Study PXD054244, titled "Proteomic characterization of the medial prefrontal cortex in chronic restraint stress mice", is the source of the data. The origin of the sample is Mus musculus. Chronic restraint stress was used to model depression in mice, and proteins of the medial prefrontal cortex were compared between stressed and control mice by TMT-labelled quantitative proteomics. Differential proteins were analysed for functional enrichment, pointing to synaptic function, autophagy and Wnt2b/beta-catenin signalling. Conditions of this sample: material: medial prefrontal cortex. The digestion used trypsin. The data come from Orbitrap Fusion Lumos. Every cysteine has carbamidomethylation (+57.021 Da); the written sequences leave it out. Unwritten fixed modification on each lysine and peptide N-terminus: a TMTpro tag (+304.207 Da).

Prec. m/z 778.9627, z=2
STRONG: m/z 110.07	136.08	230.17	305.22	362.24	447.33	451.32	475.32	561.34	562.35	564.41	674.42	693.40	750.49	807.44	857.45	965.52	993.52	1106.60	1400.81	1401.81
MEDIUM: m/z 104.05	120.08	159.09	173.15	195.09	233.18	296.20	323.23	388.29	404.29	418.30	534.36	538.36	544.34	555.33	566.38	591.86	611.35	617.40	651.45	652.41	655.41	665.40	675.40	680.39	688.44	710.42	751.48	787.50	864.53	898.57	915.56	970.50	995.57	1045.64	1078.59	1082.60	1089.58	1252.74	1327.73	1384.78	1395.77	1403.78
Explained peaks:
451.32  y1
564.41  y2
750.49  y3
864.53  y4
995.57  y5
1082.60  y6
362.24  b1
475.32  b2
562.35  b3
693.40  b4
807.44  b5
993.52  b6
1106.60  b7
544.34  b3-H2O
1089.58  b7-NH3
447.33  a2
534.36  a3
665.40  a4
965.52  a6
104.05  imm. M
159.09  imm. W
305.22  intact tag
Putative IDs: {"GLSMNWLK": "99%"}
Modified residues: only the fixed ones | Theoretical neutral mass: 1555.9042 Da | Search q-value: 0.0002 | Organism: Mus musculus | Measured neutral mass: 1555.911 Da | Order not fixed by the main ion series: none
Probably mixed in: GAGALLQHGLVNFTLSK, charge 3, m/z 778.80; its peaks: b4 561.34, b5 674.42, b6 787.50, b7 915.56